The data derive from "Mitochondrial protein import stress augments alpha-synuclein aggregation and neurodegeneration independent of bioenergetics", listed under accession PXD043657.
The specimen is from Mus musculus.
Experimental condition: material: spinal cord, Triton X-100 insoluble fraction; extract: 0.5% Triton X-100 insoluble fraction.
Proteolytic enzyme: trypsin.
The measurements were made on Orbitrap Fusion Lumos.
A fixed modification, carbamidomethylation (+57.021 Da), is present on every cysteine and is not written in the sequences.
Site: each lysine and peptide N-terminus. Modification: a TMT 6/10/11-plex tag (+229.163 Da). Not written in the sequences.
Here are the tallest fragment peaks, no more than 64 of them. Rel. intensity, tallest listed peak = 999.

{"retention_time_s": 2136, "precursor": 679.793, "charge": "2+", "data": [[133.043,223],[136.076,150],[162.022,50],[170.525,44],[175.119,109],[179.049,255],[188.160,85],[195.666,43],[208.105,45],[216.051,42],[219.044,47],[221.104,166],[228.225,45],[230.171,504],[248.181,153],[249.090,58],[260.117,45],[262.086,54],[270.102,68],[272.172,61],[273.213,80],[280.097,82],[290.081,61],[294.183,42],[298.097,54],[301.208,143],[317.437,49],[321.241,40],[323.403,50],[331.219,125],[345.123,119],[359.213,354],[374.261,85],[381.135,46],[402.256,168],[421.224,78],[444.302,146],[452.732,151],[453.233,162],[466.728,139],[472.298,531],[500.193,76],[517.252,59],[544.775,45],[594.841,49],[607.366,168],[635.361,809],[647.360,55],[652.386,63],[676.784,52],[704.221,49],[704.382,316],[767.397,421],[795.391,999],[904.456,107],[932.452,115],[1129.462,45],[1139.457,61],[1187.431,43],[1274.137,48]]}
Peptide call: EIYCHM(ox)TC (near certain, 99%)
Matched intensity: 64%
From protein: Guanine nucleotide-binding protein G(o) subunit alpha (Gnao1, P18872)
Residues: 318-325
Species: Mus musculus
Neutral mass: 1357.571 Da
Peak annotations:
m/z 133.043: imm. C(cam)
m/z 136.076: imm. Y
m/z 179.049: y1
m/z 230.171: cleaved tag
m/z 249.090: M(ox)T internal
m/z 262.086: y2-H2O
m/z 270.102: CH-CO internal
m/z 280.097: y2
m/z 298.097: CH internal
m/z 331.219: a1
m/z 359.213: b1
m/z 444.302: a2
m/z 466.728: b5++
m/z 472.298: b2
m/z 500.193: y4-CH4SO
m/z 607.366: a3
m/z 635.361: b3
m/z 767.397: a4
m/z 795.391: b4
m/z 904.456: a5
m/z 932.452: b5